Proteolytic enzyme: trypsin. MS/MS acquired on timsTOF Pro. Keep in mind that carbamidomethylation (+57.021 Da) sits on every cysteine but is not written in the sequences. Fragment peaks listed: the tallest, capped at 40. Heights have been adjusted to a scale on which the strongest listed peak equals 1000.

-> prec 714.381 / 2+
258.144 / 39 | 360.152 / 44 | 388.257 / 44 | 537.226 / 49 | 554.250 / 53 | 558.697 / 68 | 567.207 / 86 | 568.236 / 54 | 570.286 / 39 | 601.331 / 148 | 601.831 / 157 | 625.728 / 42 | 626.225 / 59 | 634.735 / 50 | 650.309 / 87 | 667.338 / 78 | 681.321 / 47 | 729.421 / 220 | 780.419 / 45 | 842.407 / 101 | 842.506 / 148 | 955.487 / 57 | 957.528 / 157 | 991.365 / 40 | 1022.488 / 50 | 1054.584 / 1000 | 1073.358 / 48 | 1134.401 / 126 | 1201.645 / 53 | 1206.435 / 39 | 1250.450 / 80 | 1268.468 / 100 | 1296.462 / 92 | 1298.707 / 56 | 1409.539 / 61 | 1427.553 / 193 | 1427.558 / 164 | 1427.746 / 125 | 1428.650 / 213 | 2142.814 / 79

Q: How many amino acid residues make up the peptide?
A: A total of 12 residues.

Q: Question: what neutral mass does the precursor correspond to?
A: That works out to 1426.747 Da: (m/z − 1.00728) × 2.

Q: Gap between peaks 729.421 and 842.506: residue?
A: The spacing of 113.085 matches leucine or isoleucine (L/I), whose residue mass is 113.084.

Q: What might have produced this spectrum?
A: {"EPFPDINNLLQK": "99%"}

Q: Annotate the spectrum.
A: y2-NH3+ (258.144) | int. FPD (360.152) | y3+ (388.257) | b5-H2O+ (568.236) | int. PFPDI (570.286) | y10++ (601.331) | y10++ isotope (601.831) | int. PDINNL (667.338) | b6-H2O+ (681.321) | y6+ (729.421) | y7+ (842.506) | y8+ (957.528) | b9-H2O+ (1022.488) | y9+ (1054.584) | y10+ (1201.645) | y11+ (1298.707) | precursor+ (1427.746)